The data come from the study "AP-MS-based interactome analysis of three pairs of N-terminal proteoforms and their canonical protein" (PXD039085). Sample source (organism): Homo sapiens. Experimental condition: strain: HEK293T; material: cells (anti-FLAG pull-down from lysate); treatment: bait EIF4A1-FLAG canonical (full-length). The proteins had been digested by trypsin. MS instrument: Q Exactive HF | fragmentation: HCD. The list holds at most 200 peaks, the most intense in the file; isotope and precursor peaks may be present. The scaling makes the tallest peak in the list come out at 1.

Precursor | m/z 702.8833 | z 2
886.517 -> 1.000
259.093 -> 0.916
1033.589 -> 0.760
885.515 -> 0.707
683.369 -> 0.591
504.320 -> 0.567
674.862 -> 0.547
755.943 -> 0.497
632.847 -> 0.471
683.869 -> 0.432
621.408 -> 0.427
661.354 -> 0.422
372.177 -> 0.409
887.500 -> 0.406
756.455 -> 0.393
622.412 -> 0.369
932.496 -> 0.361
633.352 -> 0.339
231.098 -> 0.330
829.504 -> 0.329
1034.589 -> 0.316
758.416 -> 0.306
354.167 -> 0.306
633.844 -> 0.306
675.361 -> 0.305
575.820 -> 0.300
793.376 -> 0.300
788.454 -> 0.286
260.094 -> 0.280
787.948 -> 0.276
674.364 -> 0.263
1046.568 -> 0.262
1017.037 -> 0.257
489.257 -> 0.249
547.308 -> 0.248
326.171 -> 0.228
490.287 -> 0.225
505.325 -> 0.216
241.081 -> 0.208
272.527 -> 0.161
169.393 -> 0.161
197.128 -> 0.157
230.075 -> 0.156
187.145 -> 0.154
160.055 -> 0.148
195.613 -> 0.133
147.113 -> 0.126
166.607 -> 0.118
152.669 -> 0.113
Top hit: no confident match
Measured neutral mass: 1403.752 Da